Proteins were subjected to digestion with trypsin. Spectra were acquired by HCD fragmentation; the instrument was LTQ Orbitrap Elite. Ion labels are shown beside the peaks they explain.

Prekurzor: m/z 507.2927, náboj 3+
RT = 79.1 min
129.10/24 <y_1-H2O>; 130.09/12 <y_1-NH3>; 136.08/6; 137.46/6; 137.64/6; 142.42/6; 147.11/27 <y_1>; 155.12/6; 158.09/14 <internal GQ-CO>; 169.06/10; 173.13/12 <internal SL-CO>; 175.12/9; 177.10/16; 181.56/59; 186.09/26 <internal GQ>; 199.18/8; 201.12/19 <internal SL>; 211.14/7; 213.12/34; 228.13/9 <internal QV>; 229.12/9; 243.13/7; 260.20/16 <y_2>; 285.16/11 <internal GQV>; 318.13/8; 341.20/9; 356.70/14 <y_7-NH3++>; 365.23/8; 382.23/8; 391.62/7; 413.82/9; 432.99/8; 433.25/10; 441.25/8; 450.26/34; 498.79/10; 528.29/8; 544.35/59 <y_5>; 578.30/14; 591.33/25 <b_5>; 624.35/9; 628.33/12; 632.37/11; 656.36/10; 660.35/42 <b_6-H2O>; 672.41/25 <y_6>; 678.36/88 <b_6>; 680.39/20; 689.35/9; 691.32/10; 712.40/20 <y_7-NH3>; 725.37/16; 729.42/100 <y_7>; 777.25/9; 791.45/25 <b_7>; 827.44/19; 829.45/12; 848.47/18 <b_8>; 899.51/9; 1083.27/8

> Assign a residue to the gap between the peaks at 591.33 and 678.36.
A gap of 87.03 fits serine (S), residue mass 87.03.

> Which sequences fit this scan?
KPFAFSLGQGQVIK
Estimated confidence: very strong

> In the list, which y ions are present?
y1, y2, y5, y6 and y7.